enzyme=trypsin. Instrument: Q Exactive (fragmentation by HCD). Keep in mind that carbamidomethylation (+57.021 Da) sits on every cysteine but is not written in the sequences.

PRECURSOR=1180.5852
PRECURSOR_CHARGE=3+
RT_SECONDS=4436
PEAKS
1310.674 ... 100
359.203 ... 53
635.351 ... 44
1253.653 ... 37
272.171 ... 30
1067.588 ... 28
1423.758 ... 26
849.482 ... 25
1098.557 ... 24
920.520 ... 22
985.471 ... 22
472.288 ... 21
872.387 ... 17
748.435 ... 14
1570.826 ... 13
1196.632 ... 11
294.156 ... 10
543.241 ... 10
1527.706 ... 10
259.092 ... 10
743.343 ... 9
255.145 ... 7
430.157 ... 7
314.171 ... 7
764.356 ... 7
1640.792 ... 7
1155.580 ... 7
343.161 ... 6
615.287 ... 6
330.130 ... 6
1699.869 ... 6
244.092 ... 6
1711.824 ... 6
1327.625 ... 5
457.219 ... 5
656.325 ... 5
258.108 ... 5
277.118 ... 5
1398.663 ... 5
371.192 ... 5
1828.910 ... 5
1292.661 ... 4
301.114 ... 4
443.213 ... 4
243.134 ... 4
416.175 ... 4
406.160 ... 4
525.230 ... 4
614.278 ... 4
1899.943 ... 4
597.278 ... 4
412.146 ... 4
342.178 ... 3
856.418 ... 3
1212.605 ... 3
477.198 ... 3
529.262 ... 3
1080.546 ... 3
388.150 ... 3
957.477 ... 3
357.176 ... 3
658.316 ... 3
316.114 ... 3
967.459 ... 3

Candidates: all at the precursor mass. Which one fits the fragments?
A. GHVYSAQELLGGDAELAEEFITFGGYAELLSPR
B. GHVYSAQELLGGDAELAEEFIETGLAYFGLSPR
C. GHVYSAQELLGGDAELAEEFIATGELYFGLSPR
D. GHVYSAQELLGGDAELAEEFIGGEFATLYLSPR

Option D.

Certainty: 0.99
Annotation: y2 = 272.171, y3 = 359.203, y4 = 472.288, y5 = 635.351, y6 = 748.435, y7 = 849.482, y8 = 920.520, y9 = 1067.588, y10 = 1196.632, y11 = 1253.653, y12 = 1310.674, y13 = 1423.758, y14 = 1570.826, y15 = 1699.869, y16 = 1828.910, y17 = 1899.943, b3 = 294.156, b4 = 457.219, b6 = 615.287, b7 = 743.343, b8 = 872.387, b9 = 985.471, b10 = 1098.557, b11 = 1155.580, b12 = 1212.605, b13 = 1327.625, b14 = 1398.663, b15 = 1527.706, b15^2 = 764.356, b16 = 1640.792, b17 = 1711.824, b17^2 = 856.418, y2-17 = 255.145, y3-17 = 342.178, y12-18 = 1292.661, b6-18 = 597.278, b9-18 = 967.459, b10-18 = 1080.546, a9 = 957.477, internal EL = 243.134, internal GDA = 244.092, internal QE = 258.108, internal EE = 259.092, internal EF = 277.118, internal GGDA = 301.114, internal AEL = 314.171, internal DAE = 316.114, internal AEE = 330.130, internal LGGD = 343.161, internal IGGE = 357.176, internal QEL = 371.192, internal EEF-18 = 388.150, internal EEF = 406.160, internal SAQE = 416.175, internal ELAE = 443.213, internal AEEF = 477.198